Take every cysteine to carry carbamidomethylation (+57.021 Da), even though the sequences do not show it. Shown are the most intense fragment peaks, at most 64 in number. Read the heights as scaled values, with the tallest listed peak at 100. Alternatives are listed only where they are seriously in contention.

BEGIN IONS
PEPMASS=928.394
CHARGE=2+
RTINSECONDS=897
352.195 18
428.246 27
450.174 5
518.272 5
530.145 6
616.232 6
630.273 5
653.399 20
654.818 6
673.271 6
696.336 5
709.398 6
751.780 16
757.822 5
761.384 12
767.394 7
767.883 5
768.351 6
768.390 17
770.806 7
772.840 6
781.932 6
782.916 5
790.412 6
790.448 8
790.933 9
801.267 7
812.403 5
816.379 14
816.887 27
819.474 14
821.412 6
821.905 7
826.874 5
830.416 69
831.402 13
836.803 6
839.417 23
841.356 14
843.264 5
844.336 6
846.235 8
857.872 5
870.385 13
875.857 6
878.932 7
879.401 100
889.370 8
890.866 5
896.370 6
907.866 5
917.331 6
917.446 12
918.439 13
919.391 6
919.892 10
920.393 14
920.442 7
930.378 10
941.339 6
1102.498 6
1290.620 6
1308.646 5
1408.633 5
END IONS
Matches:
  GS(ph)PKPS(ph)PQPS(ph)PKPSPK (confidence 85%)
  another sequence or form (confidence 15%)
Modifications: phosphorylation on S2, phosphorylation on S6 and phosphorylation on S10
Chemical formula: C72H121N20O31P3
Calculated monoisotopic mass: 1854.7719 Da
Bond coverage: 5 of 15
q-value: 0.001
Protein: Leiomodin-1 (LMOD1, P29536)
Protein positions: 507-522
Protein's organism: Homo sapiens
Stretches of unproven order: G1-S2, P3-K4, P5-Q8, P9-S10, P11-K12, P13-K16
Peak identities: 352.195: b4-H3PO4; 428.246: y4; 450.174: b4; 653.399: y6; 654.818: y12-H3PO4++; 757.822: b14-H3PO4++; 767.394: y14-H3PO4++; 816.379: y14++; 816.887: y14++ iso1; 819.474: y8-H3PO4; 841.356: b8-H3PO4; 879.401: precursor-H3PO4++; 890.866: y15-H2O++; 917.446: y8; 919.391: precursor-H2O++; 919.892: precursor-NH3++; 920.393: precursor-NH3++ iso1; 1308.646: y12-H3PO4

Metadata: Taxon: Homo sapiens. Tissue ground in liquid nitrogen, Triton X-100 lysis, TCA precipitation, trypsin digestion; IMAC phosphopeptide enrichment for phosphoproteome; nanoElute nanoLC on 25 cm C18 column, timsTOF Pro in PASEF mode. The digestion used trypsin.